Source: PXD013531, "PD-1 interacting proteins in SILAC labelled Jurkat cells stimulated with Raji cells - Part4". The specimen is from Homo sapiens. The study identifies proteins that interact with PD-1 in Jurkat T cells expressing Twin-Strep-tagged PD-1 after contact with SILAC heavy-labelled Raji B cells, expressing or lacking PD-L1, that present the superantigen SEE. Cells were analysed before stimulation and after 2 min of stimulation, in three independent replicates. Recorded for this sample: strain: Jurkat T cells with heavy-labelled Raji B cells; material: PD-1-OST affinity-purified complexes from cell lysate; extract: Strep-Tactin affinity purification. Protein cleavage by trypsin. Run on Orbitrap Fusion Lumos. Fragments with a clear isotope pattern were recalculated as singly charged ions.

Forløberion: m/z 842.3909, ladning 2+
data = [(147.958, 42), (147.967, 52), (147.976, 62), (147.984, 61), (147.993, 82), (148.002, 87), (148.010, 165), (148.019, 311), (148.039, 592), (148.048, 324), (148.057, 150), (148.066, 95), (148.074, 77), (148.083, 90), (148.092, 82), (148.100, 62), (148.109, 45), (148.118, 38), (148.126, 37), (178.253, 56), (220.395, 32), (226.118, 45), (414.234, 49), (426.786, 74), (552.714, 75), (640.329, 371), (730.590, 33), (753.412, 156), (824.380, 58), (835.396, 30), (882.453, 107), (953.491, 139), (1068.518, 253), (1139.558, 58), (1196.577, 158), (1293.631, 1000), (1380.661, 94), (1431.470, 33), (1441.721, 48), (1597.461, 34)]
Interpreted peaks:
* 1293.631 = y13+
* 640.329 = y6+
* 1068.518 = y10+
* 1196.577 = y12+
* 753.412 = y7+
* 953.491 = y9+
* 882.453 = y8+
* 1380.661 = y14+
* 1139.558 = y11+
* 414.234 = y4+
* 226.118 = int(PGA)
Likeliest peptide: STDSPGADAELPESAAR[Label:13C(6)15N(4)] (confident, 99%)
Molecular formula: C61[13C]6H108N16[15N]4O30 | Calculated mass: 1682.7623 Da | Bond coverage: 10 of 16 | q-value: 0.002 | Protein match: Beta/gamma crystallin domain-containing protein 1 (CRYBG1, Q9Y4K1) | Residues: 427-443 | Organism: Homo sapiens | Precursor neutral mass: 1682.767 Da